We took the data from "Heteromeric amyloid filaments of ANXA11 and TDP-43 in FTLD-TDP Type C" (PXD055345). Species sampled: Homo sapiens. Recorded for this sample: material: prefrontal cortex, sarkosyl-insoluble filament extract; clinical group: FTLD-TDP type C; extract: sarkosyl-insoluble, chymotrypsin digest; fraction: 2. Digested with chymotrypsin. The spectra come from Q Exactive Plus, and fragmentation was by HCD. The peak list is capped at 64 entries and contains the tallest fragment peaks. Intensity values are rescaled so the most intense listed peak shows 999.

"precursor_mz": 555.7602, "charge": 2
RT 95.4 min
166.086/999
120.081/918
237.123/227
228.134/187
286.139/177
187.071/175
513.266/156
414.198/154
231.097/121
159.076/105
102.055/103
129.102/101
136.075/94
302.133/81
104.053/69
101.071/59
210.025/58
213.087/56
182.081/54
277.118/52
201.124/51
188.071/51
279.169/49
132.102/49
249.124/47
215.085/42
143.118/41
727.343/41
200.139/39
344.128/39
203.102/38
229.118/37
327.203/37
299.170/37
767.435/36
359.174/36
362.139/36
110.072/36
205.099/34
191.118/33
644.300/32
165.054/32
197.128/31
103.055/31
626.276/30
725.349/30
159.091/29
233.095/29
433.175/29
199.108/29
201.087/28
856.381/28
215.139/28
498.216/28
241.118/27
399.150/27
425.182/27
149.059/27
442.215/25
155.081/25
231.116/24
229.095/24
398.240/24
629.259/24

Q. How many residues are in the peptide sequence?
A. 10 residues long.

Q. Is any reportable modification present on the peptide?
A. No, there is none to report.

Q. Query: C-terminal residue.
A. F, that is, phenylalanine.

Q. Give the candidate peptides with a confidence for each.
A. DAVQVMTEAF
Match probability: 99%
Other candidates: n/a

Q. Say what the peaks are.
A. 101.071 immonium Q | 102.055 immonium E | 104.053 immonium M | 120.081 immonium F | 159.076 a2 | 166.086 y1 | 187.071 b2 | 200.139 VQ-CO internal | 201.087 EA internal | 203.102 TE-CO internal | 205.099 MT-CO internal | 213.087 TE-H2O internal | 215.085 MT-H2O internal | 228.134 VQ internal | 231.097 TE internal | 231.116 VM internal | 233.095 MT internal | 237.123 y2 | 286.139 b3 | 299.170 AVQ internal | 302.133 TEA internal | 327.203 VQV internal | 344.128 MTE-H2O internal | 359.174 QVM internal | 362.139 MTE internal | 398.240 AVQV internal | 414.198 b4 | 433.175 MTEA internal | 513.266 b5 | 644.300 b6 | 727.343 b7-H2O | 856.381 b8-H2O

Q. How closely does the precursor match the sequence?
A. Theory gives m/z 555.7604; the error is then -0.4 ppm.

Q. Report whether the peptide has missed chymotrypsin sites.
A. Zero.

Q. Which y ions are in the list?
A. y1 and y2.